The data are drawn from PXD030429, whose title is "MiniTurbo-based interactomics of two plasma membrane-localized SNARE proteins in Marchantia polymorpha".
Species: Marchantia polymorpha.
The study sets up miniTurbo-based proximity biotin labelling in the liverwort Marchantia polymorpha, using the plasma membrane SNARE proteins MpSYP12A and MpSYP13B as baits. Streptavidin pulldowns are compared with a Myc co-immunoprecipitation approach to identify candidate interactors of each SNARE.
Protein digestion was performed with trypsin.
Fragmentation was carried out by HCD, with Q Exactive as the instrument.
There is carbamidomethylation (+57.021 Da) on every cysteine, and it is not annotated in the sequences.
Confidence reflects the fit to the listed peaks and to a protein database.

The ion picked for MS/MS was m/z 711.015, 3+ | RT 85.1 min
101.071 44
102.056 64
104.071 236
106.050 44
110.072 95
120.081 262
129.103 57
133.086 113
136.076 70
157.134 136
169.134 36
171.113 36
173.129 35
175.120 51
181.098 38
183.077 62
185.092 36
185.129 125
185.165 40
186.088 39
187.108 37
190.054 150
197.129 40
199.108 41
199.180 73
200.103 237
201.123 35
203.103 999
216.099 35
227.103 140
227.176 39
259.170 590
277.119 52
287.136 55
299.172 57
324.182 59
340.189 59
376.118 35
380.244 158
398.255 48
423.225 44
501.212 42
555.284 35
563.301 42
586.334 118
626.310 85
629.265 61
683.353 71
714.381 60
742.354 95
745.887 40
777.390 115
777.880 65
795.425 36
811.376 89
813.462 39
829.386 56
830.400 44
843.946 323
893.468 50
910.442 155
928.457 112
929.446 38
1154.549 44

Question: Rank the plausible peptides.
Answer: AYHEQLSVPEITNAVFEPS
How sure: 0.99

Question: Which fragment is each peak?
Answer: 106.050 is y1; 203.103 is y2; 501.212 is b4; 629.265 is b5; 742.354 is b6; 829.386 is b7; 928.457 is b8; 1154.549 is b10; 777.390 is b14^2; 185.092 is y2-H2O; 811.376 is b7-H2O; 910.442 is b8-H2O; 287.136 is internal TNA; 340.189 is internal PEI; 101.071 is immonium Q; 102.056 is immonium E; 110.072 is immonium H; 120.081 is immonium F; 136.076 is immonium Y

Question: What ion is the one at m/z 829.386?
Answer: Peak at m/z 829.386, assigned b7: the first 7 residues (AYHEQLS), charge 1+.

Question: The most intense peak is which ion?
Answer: The signal at m/z 203.103 is annotated y2: the last 2 residues (PS), charge 1+.

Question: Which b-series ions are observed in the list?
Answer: b4, b5, b6, b7, b8, b10 and b14.

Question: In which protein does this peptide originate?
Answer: Tubulin alpha chain (AXG93_745s1170, A0A176VT71), residues 281 to 299 (other genes whose proteins hold it: 1).